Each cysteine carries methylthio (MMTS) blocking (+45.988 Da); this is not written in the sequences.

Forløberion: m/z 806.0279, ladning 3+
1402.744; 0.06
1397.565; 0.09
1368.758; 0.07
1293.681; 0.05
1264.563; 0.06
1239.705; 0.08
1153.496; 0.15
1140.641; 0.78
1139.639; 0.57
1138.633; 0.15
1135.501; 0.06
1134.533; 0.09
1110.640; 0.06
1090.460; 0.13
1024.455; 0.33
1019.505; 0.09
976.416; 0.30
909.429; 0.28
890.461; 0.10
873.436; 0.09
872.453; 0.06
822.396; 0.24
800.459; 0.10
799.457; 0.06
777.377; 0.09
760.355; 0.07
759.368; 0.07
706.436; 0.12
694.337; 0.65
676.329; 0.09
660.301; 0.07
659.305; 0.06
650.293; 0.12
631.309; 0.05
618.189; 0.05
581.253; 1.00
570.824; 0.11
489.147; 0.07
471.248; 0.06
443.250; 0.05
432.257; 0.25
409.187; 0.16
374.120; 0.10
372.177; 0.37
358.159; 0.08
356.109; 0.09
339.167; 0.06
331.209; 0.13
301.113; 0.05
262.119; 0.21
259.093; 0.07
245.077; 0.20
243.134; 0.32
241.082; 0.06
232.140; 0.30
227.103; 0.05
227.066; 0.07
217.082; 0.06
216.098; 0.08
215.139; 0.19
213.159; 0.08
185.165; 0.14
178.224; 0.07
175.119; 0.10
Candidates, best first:
* VLGENYTLEDEEDSQICTVGR - 0.99
Modifications: only the fixed ones
Chemical formula: C99H158N26O40S2
Precursor mass error: +2.0 ppm
Matched intensity: 56%
Cleavages seen: 16 of 20
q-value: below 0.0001
Organism: Mus musculus
Residues the ladder does not order: V1-L2, G3-Y6
Annotated peaks: y1 (175.119), a2 (185.165), b2 (213.159), int. TL (215.139), int. SQ (216.098), int. ED-CO (217.082), int. ED-H2O (227.066), y2 (232.140), int. EE-H2O (241.082), int. ED (245.077), int. EE (259.093), int. GEN (301.113), y3 (331.209), int. EDE-H2O (356.109), int. LED (358.159), int. EDE (374.120), y4 (432.257), int. DEED (489.147), y5 (581.253), b6-NH3 (659.305), b6 (676.329), y6 (694.337), b7-H2O (759.368), b7-NH3 (760.355), b7 (777.377), y7 (822.396), b8-H2O (872.453), b8-NH3 (873.436), b8 (890.461), y8 (909.429), b9 (1019.505), y9 (1024.455), b10 (1134.533), y10 (1153.496), y12 (1397.565)
Apparently also in the isolation window: IEEVPELPLVVEDK (2+), giving b2 (243.134), b3 (372.177), b4 (471.248), y7 (799.457), y10 (1138.633)

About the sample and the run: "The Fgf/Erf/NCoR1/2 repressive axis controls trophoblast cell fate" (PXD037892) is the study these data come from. The sample is from Mus musculus. Conditions of this sample: strain: TSGFP trophoblast stem cell line; material: trophoblast stem cells; genotype: Tbl1x-3xFlag overexpression; treatment: PD0325901; dose: 3 µM; extract: anti-FLAG co-immunoprecipitation of nuclear extract, on-bead digest; method: Orbitrap Fusion Lumos. The proteins underwent trypsin digestion. How were the ions fragmented? By HCD.